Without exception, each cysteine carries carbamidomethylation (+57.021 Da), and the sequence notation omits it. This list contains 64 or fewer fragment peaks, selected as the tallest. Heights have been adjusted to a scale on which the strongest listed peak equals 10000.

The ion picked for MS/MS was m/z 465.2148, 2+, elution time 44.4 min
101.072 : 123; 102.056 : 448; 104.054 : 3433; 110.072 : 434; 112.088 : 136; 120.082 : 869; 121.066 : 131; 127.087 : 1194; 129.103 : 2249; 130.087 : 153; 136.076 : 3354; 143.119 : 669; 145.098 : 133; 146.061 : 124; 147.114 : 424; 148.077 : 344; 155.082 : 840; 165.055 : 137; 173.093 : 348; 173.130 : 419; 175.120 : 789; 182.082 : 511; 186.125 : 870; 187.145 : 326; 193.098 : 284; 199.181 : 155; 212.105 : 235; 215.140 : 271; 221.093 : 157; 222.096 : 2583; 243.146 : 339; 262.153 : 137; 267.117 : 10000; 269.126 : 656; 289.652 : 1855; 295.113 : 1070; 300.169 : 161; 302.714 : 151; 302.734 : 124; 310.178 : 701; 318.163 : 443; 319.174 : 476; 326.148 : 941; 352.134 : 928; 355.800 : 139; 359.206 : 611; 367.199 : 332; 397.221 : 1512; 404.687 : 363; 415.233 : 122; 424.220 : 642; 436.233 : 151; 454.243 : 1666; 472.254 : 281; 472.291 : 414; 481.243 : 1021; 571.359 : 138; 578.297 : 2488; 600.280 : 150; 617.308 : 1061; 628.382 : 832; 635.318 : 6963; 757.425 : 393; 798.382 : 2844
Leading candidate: MYGPGGGKY (almost certain, 99%)
PTMs: none | Share of listed intensity explained: 69% | Cleavages seen: 8 of 8 | Taxon: Homo sapiens | Neutral mass: 928.415 Da
Fragment assignments:
104.054  imm M
127.087  int. GP-28
136.076  imm Y
155.082  int. GP
182.082  y1
186.125  int. GK
193.098  int. YG-28
212.105  int. GPG
221.093  int. YG
243.146  int. GGK
267.117  a2
269.126  int. GPGG
289.652  y6^2+
295.113  b2
300.169  int. GGGK
310.178  y2
318.163  y7^2+
352.134  b3
367.199  y3
397.221  int. PGGGK
424.220  y4
481.243  y5
578.297  y6
635.318  y7
798.382  y8

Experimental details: Biological source: Homo sapiens. Recorded for this sample: material: saliva; clinical group: healthy. Fragmentation by HCD.